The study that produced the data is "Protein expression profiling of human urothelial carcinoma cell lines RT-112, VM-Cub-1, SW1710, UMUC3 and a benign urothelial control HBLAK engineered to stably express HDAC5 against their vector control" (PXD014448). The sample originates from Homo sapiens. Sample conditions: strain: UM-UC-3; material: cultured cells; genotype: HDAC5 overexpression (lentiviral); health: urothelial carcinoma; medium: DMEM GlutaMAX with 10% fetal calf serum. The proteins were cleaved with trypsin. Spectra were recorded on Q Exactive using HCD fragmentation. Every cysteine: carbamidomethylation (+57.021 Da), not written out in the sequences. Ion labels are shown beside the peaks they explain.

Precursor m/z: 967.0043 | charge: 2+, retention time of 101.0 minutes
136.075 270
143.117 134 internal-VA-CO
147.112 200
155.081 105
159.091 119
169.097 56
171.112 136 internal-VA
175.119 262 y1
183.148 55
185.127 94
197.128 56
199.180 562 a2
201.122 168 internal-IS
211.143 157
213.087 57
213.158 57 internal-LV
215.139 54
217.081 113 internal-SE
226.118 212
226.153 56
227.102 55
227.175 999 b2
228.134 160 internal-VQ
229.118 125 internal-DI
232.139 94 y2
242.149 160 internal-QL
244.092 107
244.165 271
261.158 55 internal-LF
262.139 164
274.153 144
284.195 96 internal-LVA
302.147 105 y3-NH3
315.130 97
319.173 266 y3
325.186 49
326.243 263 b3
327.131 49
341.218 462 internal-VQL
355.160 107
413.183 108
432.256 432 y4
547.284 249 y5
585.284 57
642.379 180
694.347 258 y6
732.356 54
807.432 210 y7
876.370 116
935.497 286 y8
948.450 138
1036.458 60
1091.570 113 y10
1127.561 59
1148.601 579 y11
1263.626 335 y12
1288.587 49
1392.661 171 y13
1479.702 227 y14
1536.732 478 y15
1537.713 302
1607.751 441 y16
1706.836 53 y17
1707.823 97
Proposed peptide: LLVAGSEDGGVQLFDISGR
Confidence: very high, 99%
Close rivals: none
Mods: none
Monoisotopic mass: 1931.9953 Da
Mass error: -0.6 ppm
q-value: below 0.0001
From protein: U3 small nucleolar RNA-associated protein 15 homolog (UTP15, Q8TED0)
Position in protein: 94-112
Protein's organism: Homo sapiens
Order taken from the database: G10-V11